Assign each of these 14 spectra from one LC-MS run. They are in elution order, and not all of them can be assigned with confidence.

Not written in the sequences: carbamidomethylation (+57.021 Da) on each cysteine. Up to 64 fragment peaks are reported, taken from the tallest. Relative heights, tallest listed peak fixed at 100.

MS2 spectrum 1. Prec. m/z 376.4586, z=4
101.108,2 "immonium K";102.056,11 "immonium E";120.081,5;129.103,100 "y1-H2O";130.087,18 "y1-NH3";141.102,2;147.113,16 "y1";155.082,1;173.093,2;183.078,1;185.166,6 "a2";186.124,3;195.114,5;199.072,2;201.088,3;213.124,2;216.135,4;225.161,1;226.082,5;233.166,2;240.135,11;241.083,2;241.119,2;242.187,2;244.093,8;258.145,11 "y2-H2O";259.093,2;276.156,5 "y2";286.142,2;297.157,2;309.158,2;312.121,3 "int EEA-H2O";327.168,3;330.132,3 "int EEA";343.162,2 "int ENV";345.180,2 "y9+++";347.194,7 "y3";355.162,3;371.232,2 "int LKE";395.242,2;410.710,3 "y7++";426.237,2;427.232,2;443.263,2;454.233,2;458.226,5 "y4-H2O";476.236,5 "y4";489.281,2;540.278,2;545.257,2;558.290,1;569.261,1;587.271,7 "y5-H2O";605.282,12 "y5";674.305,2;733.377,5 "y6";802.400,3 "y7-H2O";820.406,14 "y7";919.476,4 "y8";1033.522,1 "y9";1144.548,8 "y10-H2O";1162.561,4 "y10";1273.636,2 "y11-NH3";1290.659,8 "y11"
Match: VLKENVSKEEAEK
Chance of being right: 0.99
Alternative assignments: none close
PTMs: none; Molecular formula: C64H111N17O24; Precursor mass error: +4.3 ppm

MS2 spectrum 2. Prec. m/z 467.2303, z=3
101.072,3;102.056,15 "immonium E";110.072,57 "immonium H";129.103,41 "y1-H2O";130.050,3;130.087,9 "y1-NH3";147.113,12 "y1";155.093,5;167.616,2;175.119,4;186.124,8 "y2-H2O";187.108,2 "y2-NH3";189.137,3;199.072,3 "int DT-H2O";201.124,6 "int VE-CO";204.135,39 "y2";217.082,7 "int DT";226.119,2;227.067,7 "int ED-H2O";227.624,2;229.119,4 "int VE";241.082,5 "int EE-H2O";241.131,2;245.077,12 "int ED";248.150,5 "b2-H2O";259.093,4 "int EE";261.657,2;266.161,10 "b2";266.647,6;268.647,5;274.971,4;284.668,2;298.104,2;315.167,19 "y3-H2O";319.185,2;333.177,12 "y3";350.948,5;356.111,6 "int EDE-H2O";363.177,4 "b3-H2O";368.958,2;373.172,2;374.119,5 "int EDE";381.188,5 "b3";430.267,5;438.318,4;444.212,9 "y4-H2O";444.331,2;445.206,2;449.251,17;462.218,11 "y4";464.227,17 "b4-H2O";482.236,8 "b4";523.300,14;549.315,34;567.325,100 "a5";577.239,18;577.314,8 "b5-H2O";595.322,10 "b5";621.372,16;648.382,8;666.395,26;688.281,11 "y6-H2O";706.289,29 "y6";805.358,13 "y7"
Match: HKDTIVEDEEGK
Chance of being right: 0.99
Alternative assignments: none close
PTMs: none; Molecular formula: C58H94N16O24; Precursor mass error: +4.6 ppm

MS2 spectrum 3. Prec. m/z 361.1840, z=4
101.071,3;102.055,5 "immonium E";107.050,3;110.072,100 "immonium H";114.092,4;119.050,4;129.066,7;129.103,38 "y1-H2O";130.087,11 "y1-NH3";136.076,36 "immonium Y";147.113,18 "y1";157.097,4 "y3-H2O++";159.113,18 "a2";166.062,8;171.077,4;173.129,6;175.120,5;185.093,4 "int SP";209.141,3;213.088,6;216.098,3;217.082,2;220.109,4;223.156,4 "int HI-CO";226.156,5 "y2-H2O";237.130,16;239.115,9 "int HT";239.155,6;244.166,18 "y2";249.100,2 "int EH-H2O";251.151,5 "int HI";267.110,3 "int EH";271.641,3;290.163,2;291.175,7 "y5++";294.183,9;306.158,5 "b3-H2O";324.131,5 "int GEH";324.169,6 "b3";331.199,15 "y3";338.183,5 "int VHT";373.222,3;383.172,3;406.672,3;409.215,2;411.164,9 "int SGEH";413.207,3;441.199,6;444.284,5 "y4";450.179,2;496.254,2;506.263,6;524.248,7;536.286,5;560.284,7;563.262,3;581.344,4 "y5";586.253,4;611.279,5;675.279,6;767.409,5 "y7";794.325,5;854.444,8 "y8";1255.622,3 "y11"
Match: SVHTYSGEHISPK
Chance of being right: 0.99
Alternative assignments: none close
PTMs: none; Molecular formula: C63H96N18O21; Precursor mass error: +5.0 ppm

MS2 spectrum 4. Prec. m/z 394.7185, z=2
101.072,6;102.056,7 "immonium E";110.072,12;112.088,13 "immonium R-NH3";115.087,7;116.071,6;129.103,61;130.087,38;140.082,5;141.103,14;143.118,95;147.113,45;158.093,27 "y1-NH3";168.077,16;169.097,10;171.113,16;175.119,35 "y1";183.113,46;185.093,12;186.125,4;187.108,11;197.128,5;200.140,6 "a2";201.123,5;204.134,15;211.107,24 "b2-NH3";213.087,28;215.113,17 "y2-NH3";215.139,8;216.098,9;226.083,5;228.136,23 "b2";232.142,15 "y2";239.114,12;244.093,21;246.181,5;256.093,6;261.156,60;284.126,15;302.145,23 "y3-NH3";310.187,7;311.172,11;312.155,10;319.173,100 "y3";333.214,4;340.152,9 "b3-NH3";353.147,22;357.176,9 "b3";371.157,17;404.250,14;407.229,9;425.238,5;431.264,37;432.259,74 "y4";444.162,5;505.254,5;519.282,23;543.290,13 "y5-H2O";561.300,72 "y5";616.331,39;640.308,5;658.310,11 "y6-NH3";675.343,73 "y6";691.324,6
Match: LNEISGR
Chance of being right: 0.85
Alternative assignments: INEISGR 0.10
PTMs: none; Molecular formula: C32H57N11O12; Precursor mass error: +4.6 ppm

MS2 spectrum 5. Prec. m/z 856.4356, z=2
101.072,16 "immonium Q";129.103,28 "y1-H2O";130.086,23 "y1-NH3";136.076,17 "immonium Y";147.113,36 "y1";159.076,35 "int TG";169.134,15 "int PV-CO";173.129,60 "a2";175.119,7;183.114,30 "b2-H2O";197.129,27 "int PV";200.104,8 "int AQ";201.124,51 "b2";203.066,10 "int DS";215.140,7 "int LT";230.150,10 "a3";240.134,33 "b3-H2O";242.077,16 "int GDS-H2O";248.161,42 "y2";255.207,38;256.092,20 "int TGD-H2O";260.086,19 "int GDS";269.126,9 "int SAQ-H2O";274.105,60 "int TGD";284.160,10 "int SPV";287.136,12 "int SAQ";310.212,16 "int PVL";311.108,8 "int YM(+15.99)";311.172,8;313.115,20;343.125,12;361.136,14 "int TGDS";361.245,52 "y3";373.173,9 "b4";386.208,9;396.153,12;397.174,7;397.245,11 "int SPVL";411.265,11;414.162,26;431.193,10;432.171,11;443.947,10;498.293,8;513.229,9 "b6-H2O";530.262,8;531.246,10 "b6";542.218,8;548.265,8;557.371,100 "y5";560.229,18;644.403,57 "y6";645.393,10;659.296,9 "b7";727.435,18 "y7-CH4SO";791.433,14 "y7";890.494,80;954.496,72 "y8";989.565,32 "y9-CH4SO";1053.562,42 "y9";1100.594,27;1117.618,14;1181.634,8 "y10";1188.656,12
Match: VTGDSAQVYM(+15.99)SPVLTK
Chance of being right: 0.99
Alternative assignments: none close
PTMs: oxidation on M10; Molecular formula: C74H122N18O26S; Precursor mass error: +4.0 ppm

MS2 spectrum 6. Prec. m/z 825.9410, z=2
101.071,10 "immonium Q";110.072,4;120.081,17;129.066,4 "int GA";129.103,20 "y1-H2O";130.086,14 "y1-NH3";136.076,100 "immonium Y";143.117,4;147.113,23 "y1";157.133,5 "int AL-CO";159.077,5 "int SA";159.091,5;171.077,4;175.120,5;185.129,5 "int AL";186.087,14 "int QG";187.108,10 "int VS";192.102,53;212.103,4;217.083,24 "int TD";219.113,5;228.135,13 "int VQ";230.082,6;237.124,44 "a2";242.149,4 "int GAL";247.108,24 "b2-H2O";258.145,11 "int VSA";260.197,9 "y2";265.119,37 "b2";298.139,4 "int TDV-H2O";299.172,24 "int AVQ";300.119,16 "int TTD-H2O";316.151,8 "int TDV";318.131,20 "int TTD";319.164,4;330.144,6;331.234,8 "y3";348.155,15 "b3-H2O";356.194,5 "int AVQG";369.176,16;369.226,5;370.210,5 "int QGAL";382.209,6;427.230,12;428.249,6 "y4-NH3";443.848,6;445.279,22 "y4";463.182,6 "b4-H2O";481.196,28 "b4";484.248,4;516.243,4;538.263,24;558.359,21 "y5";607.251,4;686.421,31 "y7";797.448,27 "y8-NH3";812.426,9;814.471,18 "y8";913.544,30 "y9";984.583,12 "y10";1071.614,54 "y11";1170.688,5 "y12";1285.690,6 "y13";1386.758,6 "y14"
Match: YTTDVSAVQGALNALK
Chance of being right: 0.99
Alternative assignments: none close
PTMs: none; Molecular formula: C72H119N19O25; Precursor mass error: +3.0 ppm

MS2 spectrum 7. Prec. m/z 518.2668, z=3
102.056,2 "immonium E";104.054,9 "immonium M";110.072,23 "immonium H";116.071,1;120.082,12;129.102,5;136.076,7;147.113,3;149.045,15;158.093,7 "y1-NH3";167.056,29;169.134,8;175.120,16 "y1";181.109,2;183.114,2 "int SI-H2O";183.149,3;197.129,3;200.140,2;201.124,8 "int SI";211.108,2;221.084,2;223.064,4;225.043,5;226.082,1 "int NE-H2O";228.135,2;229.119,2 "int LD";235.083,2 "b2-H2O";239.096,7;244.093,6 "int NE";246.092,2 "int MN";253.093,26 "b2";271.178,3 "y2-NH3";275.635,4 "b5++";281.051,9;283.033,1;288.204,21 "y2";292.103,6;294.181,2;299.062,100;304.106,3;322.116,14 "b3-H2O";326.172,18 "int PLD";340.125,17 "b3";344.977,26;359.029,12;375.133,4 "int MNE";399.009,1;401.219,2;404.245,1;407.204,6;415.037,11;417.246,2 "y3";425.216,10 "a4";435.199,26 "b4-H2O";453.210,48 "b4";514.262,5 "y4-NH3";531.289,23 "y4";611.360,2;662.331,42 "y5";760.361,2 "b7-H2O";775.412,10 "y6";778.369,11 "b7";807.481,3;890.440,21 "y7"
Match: HDSIPLDIMNELR
Chance of being right: 0.99
Alternative assignments: none close
PTMs: none; Molecular formula: C66H109N19O22S; Precursor mass error: +4.5 ppm

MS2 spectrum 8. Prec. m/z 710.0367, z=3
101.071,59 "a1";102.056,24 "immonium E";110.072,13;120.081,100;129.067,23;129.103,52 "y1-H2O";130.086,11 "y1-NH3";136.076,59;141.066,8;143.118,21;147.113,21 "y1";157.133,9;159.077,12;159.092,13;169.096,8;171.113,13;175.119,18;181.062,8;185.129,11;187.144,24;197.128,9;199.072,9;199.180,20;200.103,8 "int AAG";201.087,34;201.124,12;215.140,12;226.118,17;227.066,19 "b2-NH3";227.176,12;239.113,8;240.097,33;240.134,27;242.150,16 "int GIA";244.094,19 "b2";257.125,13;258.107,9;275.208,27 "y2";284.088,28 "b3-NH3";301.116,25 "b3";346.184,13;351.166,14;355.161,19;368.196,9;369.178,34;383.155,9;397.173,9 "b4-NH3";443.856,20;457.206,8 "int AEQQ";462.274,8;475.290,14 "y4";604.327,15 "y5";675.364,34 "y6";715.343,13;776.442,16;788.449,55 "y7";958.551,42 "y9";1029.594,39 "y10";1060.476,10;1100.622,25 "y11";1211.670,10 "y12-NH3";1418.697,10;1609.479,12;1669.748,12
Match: QDGIASAEQQAAGIIAEAEKK
Chance of being right: 0.99
Alternative assignments: none close
PTMs: none; Molecular formula: C89H150N26O34; Precursor mass error: +3.5 ppm

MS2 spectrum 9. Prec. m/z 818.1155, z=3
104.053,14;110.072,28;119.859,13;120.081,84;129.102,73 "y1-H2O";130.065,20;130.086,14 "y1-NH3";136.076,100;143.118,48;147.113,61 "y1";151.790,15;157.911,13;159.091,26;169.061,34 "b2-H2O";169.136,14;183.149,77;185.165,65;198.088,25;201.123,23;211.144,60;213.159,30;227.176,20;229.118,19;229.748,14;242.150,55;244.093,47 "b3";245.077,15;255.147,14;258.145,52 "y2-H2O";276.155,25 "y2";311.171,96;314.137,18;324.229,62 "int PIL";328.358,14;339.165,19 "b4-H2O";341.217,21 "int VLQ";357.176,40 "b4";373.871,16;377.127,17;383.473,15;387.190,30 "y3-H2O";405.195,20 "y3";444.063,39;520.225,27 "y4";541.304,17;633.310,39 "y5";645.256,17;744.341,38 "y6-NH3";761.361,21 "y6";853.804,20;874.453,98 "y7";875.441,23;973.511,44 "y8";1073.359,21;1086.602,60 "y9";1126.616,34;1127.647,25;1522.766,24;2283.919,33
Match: EGGISEPILLGSNVLVLQLDEEK
Chance of being right: 0.99
Alternative assignments: none close
PTMs: none; Molecular formula: C108H182N26O38; Precursor mass error: +5.6 ppm

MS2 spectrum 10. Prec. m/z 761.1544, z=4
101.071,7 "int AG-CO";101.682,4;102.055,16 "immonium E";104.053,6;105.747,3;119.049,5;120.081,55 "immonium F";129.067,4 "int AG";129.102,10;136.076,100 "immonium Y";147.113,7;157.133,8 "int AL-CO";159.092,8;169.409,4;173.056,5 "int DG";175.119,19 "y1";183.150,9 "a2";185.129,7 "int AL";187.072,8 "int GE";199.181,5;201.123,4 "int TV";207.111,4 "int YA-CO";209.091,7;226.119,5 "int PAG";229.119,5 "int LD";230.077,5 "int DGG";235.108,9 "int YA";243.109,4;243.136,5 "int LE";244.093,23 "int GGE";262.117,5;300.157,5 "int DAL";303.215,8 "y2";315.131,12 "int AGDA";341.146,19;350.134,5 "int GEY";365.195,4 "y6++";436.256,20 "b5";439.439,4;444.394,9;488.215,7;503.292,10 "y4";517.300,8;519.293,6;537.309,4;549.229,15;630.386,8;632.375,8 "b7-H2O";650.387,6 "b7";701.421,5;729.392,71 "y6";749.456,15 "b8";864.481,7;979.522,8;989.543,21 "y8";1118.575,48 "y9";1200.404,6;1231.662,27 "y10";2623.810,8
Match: LPAGPITVLDGGEYAGDALLEFLPEAEKR
Chance of being right: 0.90
Alternative assignments: none close
PTMs: none; Molecular formula: C138H217N33O44; Precursor mass error: +4.2 ppm
Further peaks fit a co-eluting peptide: EPPQDFFNQAMDYAIEQIK [z=3] - y1 147.113, y4 517.300, y5 630.386, y6 701.421, y7 864.481

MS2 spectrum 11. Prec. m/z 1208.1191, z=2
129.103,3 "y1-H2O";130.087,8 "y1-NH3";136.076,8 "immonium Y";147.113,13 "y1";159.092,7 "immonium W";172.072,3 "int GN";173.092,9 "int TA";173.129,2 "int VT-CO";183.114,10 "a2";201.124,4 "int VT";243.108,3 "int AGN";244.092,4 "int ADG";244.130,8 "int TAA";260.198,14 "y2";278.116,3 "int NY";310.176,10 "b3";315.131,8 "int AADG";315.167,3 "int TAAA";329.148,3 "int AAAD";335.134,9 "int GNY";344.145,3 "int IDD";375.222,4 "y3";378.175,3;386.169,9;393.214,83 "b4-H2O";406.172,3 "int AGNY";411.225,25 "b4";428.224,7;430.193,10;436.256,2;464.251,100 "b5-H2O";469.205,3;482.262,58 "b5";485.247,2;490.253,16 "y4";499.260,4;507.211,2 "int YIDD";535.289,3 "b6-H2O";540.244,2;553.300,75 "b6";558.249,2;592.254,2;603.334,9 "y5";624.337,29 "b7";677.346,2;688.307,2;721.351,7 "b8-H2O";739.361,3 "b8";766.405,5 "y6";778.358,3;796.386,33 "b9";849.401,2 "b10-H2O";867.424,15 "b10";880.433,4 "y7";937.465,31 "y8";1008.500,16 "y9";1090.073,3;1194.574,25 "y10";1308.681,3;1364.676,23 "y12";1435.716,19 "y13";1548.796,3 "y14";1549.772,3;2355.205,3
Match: (-17.03)-QVVTAAADGALAGIWAGNYIDDIK
Chance of being right: 0.99
Alternative assignments: none close
PTMs: cyclisation to pyroglutamate on the N-terminus; Molecular formula: C109H167N27O35; Precursor mass error: +4.9 ppm

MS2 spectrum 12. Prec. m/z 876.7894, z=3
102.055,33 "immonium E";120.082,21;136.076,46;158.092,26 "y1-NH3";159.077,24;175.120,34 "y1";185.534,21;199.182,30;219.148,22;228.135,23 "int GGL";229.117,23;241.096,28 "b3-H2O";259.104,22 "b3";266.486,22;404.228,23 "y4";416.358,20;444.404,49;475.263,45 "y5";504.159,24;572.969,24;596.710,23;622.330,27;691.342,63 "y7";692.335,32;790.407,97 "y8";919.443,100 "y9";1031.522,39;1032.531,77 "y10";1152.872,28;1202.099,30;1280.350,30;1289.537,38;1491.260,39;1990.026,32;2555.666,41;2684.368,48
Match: GNSVGTIADVVEGGGGLLLEVSEAATGR
Chance of being right: 0.90
Alternative assignments: none close
PTMs: none; Molecular formula: C110H186N32O42; Precursor mass error: +2.3 ppm

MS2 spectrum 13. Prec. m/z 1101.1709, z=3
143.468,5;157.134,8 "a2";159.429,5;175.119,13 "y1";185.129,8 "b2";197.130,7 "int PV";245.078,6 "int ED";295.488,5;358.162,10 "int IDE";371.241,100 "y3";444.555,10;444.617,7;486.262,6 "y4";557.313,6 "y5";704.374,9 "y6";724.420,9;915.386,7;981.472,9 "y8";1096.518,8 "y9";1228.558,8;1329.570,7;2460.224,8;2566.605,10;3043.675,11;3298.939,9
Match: ALADGASVEDTACIDELLETMDNYFADPVR
Chance of being right: 0.90
Alternative assignments: none close
PTMs: only the fixed ones; Molecular formula: C140H217N35O53S2; Precursor mass error: +3.2 ppm

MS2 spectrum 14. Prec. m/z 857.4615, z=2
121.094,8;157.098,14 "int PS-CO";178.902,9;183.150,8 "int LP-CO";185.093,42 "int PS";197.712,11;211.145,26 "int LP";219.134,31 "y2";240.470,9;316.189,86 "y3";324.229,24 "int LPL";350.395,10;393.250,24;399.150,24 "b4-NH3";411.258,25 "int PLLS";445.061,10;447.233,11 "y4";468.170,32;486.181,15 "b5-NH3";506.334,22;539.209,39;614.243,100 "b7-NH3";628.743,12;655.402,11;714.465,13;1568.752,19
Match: QTADSAGLPLLSIMPSI
Chance of being right: 0.60
Alternative assignments: none close

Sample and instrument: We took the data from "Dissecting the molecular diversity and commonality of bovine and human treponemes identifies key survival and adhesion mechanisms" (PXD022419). The sample: material: cell pellet. The proteins had been digested by trypsin. Spectra were acquired on Q Exactive.